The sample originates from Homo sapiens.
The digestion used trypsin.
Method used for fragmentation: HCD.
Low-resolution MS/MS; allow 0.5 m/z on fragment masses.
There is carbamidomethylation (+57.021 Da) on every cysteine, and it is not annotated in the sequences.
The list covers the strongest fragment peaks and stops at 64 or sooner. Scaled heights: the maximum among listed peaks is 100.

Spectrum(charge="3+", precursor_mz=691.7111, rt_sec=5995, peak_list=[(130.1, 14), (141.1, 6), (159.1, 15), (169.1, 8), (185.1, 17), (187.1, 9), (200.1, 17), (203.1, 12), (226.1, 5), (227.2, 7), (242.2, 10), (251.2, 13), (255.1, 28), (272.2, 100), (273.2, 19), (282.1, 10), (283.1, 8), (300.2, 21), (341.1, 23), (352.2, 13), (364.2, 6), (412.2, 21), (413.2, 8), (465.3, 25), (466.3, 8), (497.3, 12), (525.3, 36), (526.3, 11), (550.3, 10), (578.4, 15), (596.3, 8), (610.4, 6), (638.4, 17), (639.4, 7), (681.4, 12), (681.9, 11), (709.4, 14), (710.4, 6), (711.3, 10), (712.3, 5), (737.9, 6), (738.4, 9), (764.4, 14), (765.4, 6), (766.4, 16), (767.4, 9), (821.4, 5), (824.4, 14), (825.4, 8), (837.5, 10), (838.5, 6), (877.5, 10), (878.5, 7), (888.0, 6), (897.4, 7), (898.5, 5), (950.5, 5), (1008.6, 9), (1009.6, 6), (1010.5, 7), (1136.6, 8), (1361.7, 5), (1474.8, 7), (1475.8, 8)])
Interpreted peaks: 1136.6: y10, 1361.7: y13, 681.4: y13²⁺, 578.4: y16³⁺, 185.1: b2, 341.1: b3, 1008.6: b10, 877.5: y7-H2O, 525.3: y9-NH3²⁺, 1009.6: b10 iso1
Putative peptide: AIRQQDPGAALGKQYSLTR
ID confidence: likely